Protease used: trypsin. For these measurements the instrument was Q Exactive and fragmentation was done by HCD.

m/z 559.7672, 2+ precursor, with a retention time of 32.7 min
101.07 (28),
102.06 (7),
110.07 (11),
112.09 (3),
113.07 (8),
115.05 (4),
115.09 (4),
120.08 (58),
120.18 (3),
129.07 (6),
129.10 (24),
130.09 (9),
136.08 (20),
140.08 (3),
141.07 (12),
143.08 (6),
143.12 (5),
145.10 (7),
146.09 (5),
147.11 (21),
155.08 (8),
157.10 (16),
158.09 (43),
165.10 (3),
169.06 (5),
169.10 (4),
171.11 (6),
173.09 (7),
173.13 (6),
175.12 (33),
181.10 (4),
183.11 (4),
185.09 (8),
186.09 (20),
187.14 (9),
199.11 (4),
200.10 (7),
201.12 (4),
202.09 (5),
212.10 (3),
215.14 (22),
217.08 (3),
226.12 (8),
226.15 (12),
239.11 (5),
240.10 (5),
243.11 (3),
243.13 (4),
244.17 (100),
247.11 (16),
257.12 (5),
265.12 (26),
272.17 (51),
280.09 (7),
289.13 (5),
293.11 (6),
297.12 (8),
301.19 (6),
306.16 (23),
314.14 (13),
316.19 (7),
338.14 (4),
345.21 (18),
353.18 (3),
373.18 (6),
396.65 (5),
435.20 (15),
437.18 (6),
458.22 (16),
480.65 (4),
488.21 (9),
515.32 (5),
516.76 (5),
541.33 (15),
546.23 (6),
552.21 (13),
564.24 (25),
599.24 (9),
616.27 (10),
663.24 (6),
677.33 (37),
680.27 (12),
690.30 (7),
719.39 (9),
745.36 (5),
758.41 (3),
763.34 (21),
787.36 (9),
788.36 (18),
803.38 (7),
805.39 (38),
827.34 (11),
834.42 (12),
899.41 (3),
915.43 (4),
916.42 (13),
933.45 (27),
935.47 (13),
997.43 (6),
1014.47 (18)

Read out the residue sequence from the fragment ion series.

Precursor m/z 559.7672 at 2+ works out to 1117.520 Da neutral mass.

Reading the y ions from the C-terminus, with water plus a proton (19.018) as the start:
y1 175.12: +156.10 = R
y2 306.16: +131.04 = M
y3 435.20: +129.04 = E
y4 564.24: +129.04 = E
y5 677.33: +113.09 = L/I
y6 805.39: +128.06 = Q
y7 933.45: +128.06 = Q
How far from the last y ion to MH+? 185.08 = a gap consistent with A + N, or G + Q

The b ions, taken from the N-terminus, build up from a proton (1.007):
b2 186.09: +185.08 = a gap consistent with A + N, or G + Q
b3 314.14: +128.05 = Q

Result: (185.08 Da)QQLEEMR, incomplete where a mass is shown. Mass does not tell L from I, so L stands for either.

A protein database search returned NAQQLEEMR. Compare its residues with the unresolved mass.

NA accounts for the 185.08 gap (calc. 185.080).
Peptide mass: 1117.519 Da (calculated).

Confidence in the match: secure
Fragment ions:
175.12  y1+
306.16  y2+
435.20  y3+
564.24  y4+
677.33  y5+
805.39  y6+
933.45  y7+
186.09  b2+
314.14  b3+
289.13  y2-NH3+
546.23  y4-H2O+
788.36  y6-NH3+
915.43  y7-H2O+
916.42  y7-NH3+
458.22  y7-H2O++
169.06  b2-NH3+
297.12  b3-NH3+
158.09  a2+
101.07  Q immonium
102.06  E immonium
112.09  R-NH3 immonium